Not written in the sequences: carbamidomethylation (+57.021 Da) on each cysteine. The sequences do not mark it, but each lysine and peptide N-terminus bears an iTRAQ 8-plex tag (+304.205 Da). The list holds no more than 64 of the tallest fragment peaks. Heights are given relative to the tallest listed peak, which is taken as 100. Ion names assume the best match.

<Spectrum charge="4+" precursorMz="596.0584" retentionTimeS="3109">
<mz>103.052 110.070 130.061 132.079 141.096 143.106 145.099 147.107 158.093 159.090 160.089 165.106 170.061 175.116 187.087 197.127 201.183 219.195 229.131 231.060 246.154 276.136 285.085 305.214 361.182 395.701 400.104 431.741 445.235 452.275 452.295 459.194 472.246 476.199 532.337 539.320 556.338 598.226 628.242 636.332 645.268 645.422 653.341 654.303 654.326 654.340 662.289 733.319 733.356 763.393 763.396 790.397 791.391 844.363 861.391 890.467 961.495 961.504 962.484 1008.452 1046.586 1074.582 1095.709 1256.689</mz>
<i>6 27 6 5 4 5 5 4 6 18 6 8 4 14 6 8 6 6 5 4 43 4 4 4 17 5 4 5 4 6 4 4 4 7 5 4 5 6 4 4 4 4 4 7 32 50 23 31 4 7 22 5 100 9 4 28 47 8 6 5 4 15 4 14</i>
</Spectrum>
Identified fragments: [(110.070, "imm(H)"), (158.093, "y1-NH3+"), (159.090, "imm(W)"), (175.116, "y1+"), (229.131, "y2-NH3+"), (231.060, "internal DD"), (246.154, "y2+"), (276.136, "internal FQ"), (305.214, "tag ion"), (361.182, "y3+"), (452.275, "b1+"), (472.246, "b6-H2O++"), (539.320, "b2+"), (636.332, "b3-H2O+"), (645.268, "y5-NH3+"), (654.326, "y11++"), (654.340, "b3+"), (662.289, "y5+"), (733.319, "y6+"), (791.391, "b4+"), (844.363, "y7-NH3+"), (861.391, "y7+"), (890.467, "b5+"), (961.504, "b6+"), (1008.452, "y8+"), (1046.586, "a7+"), (1074.582, "b7+"), (1256.689, "b9-H2O+")]
Ranked matches:
1. FSDHVALLSVFQAWDDAR [firm]
From protein: ATP-dependent RNA helicase A (Dhx9, O70133) | Residues: 914-931 | Organism: Mus musculus | Observed mass: 2380.204 Da | Order not fixed by the main ion series: L8-V10, W14-D15

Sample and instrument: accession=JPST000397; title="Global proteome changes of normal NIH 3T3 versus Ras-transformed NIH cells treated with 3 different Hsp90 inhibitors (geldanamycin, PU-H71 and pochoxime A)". organism=Mus musculus. Conditions of this sample: material: cultured fibroblast cells; time: 24 h treatment; medium: DMEM with 10% fetal bovine serum; mixed in run: normal NIH-3T3 and Ras-transformed NIH-3T3 cells treated with vehicle (DMSO), geldanamycin, PU-H71 or pochoxime A. Enzyme used for proteolysis: trypsin. Spectra were acquired on TripleTOF 5600.